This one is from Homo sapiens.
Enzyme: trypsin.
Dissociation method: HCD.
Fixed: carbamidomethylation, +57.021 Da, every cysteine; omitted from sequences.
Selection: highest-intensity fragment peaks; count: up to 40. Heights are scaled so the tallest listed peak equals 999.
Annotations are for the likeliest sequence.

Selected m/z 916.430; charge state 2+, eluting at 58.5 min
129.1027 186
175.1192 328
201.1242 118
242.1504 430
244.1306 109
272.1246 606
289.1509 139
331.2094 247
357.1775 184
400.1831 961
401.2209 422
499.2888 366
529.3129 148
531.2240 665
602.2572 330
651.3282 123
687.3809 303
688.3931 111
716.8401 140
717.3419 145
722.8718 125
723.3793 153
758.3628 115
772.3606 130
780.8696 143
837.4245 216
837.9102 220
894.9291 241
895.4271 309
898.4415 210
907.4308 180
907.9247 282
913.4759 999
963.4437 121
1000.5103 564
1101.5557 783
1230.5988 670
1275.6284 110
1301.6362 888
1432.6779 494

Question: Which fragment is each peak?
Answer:
- y1, 175.1192
- internal IQ, 242.1504
- a2, 244.1306
- b2, 272.1246
- b3, 400.1831
- y4, 529.3129
- b4, 531.2240
- b5, 602.2572
- y12++, 651.3282
- y6, 687.3809
- y13++, 716.8401
- y13++ isotope, 717.3419
- y14-NH3++, 772.3606
- y14++, 780.8696
- prec-H2O++, 907.4308
- prec-NH3++, 907.9247
- y8, 913.4759
- y9, 1000.5103
- y10, 1101.5557
- y11, 1230.5988
- y12, 1301.6362
- y13, 1432.6779

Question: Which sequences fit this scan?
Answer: (carb)-DIQMAETSPEGTKPER
How sure: secure, 99%

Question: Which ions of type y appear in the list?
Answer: y1, y4, y6, y8, y9, y10, y11, y12, y13 and y14.

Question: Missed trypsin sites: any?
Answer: It has none.